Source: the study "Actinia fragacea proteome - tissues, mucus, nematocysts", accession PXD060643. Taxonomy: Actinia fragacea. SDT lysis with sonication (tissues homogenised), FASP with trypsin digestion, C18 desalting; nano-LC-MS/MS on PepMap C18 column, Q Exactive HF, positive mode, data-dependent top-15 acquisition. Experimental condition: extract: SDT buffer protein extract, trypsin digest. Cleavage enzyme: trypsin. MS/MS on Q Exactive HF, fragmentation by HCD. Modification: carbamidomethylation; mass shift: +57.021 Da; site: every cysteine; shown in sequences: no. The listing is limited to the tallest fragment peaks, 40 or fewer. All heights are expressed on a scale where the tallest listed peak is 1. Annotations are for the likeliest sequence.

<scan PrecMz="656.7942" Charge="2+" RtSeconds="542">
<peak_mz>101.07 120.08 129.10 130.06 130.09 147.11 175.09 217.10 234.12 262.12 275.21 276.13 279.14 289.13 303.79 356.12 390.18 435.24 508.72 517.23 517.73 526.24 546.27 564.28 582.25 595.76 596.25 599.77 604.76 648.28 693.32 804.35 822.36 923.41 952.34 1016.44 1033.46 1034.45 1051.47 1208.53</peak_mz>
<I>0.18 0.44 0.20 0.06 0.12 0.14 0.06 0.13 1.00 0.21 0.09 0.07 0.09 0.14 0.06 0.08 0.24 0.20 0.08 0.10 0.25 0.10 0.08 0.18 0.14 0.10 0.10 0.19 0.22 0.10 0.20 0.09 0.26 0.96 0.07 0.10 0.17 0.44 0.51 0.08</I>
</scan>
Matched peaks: 147.11 y1, 275.21 y2, 435.24 y3, 564.28 y4, 693.32 y5, 822.36 y6, 923.41 y7, 1051.47 y8, 526.24 y8++, 599.77 y9++, 262.12 b2, 390.18 b3, 129.10 y1-H2O, 130.09 y1-NH3, 546.27 y4-H2O, 804.35 y6-H2O, 1033.46 y8-H2O, 1034.45 y8-NH3, 517.23 y8-H2O++, 517.73 y8-NH3++, 234.12 a2, 648.28 precursor-NH3++, 276.13 int. FQ, 289.13 int. CK, 101.07 imm. Q, 120.08 imm. F
Top candidate: NFQTEEECKK, probability 99%
Modifications: only the fixed ones | Elemental formula: C54H85N15O21S | Error: -2.0 ppm | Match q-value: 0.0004 | From protein: BPTI/Kunitz domain-containing protein-like (LOC116302195, A0A6P8IKU1) | Order not shown by the fragments: none